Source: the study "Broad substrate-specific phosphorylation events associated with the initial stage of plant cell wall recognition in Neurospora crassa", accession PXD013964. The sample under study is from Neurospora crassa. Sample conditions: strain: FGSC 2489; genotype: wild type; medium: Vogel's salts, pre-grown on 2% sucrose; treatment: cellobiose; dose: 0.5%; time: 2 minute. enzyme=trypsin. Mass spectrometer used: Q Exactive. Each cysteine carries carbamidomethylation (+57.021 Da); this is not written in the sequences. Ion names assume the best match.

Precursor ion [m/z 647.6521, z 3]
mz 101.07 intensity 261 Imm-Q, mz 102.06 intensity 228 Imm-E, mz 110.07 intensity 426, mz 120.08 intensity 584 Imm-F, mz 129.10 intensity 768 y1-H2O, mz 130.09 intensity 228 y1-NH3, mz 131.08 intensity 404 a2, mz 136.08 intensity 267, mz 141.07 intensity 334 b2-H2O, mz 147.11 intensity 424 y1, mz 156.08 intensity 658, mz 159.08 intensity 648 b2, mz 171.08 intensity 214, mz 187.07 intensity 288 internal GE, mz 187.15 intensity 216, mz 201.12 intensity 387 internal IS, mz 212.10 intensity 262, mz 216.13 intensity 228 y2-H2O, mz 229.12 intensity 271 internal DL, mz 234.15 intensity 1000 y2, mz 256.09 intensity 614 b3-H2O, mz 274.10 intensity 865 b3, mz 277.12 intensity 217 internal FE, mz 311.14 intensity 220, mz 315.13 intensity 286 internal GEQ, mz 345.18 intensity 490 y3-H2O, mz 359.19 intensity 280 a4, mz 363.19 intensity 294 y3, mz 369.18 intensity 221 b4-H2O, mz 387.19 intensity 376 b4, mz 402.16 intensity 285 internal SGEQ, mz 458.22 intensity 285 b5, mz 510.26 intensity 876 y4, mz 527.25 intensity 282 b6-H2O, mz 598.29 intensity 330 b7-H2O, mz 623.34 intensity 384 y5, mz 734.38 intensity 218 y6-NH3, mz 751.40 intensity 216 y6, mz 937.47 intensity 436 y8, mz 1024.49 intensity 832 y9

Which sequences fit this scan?
ASDLASASTISGEQIFESK, probability 99%

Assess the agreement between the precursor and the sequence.
The calculated m/z equals 647.6531; accordingly, the error equals -1.5 ppm.

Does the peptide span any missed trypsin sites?
None.